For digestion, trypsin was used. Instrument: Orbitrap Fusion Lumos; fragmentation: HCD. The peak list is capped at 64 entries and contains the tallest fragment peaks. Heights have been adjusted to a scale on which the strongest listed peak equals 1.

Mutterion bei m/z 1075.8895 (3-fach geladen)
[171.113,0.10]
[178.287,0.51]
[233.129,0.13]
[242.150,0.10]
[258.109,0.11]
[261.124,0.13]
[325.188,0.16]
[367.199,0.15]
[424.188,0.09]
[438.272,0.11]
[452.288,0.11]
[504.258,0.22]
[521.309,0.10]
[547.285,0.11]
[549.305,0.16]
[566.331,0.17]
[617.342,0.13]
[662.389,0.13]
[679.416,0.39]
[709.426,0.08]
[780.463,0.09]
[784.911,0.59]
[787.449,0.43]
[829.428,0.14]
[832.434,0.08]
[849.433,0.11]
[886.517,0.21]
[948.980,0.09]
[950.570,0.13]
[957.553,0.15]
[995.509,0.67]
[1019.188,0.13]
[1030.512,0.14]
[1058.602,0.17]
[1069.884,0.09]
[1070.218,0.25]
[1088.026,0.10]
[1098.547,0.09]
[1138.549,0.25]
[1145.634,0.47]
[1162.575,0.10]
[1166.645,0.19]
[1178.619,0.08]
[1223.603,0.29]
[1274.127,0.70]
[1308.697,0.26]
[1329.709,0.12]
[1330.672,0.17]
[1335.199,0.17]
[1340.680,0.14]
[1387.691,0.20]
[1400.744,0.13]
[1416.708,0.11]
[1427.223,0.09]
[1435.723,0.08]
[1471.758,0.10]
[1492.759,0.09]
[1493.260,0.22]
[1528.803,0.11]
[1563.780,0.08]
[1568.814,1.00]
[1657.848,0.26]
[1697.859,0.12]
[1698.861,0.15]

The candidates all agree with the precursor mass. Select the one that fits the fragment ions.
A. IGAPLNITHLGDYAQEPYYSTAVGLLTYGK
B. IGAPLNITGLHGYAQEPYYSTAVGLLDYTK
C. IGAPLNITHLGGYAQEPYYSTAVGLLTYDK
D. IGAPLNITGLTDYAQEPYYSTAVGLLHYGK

D (IGAPLNITGLTDYAQEPYYSTAVGLLHYGK).

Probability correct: 0.99
Marked peaks: y14 (1568.81) | y23^2+ (1274.13) | y27^3+ (995.51) | y14^2+ (784.91) | y11 (1145.63) | y7 (787.45) | b7 (679.42) | y22^2+ (1223.60) | b16 (1657.85) | y12 (1308.70) | parent-17^3+ (1070.22) | y20^2+ (1138.55) | y4 (504.26) | y27^2+ isotope (1493.26) | y8 (886.52) | y25^2+ (1387.69) | b12 (1166.65) | y24^2+ (1330.67) | b6 (566.33) | y10 (1058.60) | b6-17 (549.31) | internal PLN (325.19) | y9 (957.55) | y3 (367.20) | y15 isotope (1698.86) | y18^2+ (1030.51) | internal PY (261.12) | y28^3+ (1019.19) | b14 (1400.74) | b7-17 (662.39) | y5 (617.34) | b10 (950.57) | internal PY-28 (233.13) | y15 (1697.86) | b13 (1329.71) | b5 (452.29) | b15 (1528.80) | internal QE (258.11) | internal PLNI (438.27) | y15^2+ (849.43) | b3 (242.15) | y13 (1471.76) | y19^2+ (1088.03) | b2 (171.11) | b8 (780.46) | internal PYY (424.19) | y27^2+ (1492.76) | parent-18^3+ (1069.88) | y17^2+ (948.98) | y26-17^2+ (1435.72)